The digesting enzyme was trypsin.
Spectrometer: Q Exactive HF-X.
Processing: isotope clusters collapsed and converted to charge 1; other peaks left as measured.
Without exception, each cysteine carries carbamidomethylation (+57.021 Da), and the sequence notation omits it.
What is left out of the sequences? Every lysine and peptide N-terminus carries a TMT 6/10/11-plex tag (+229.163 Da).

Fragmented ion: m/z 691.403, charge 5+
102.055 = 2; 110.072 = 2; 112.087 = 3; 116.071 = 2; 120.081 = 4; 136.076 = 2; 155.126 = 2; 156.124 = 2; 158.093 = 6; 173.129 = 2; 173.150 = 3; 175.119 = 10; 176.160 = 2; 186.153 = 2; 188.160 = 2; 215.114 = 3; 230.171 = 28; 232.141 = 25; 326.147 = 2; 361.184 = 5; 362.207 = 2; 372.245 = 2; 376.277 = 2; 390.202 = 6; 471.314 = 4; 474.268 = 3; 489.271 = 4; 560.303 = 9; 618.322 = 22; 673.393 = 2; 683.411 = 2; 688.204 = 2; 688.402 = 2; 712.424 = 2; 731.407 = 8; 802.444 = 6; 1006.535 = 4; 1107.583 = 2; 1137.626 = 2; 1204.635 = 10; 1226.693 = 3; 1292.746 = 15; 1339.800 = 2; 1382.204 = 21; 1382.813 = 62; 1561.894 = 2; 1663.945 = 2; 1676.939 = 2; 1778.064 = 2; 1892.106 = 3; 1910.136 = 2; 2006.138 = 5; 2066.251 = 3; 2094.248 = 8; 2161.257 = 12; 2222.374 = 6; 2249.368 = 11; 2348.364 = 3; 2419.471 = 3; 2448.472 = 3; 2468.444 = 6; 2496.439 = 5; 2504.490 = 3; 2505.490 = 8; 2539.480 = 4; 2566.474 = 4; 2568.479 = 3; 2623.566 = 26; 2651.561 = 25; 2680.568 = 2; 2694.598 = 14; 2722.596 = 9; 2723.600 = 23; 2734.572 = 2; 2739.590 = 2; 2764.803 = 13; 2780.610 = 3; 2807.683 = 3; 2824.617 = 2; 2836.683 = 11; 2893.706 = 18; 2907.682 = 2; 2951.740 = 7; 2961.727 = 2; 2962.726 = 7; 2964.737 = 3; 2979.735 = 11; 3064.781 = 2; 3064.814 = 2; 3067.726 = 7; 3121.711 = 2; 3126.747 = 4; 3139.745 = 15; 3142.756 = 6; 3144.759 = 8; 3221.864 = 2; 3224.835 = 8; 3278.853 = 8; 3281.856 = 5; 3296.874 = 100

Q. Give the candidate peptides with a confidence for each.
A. CVAIFKDKQNKPTGFALGSIEGR - 0.99

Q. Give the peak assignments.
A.
102.06	imm E
112.09	imm R-NH3
120.08	imm F
158.09	y(1)-NH3
175.12	y(1)
215.11	y(2)-NH3
230.17	tag ion
232.14	y(2)
361.18	y(3)
362.21	a(1)
390.20	b(1)
474.27	y(4)
489.27	b(2)
560.30	b(3)
618.32	y(6)
673.39	b(4)
731.41	y(7)
802.44	y(8)
1006.54	y(10)
1107.58	y(11)
1204.64	y(12)
1292.75	b(7)
1561.89	y(13)
1778.06	b(9)
1892.11	b(10)
2161.26	y(16)
2249.37	b(11)
2504.49	b(14)
2505.49	b(14) isotope
2623.57	a(15)
2651.56	b(15)
2694.60	a(16)
2722.60	b(16)
2723.60	b(16) isotope
2780.61	y(19)
2893.71	y(20)
2951.74	a(19)
2961.73	b(19)-H2O
2962.73	b(19)-NH3
2964.74	y(21)
2979.74	b(19)
3221.86	b(21)

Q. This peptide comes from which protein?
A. mRNA export factor RAE1 (RAE1, P78406), residues 217 to 239.

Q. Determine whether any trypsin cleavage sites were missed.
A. Missed cleavages: 2; C-terminal to K6 and K8.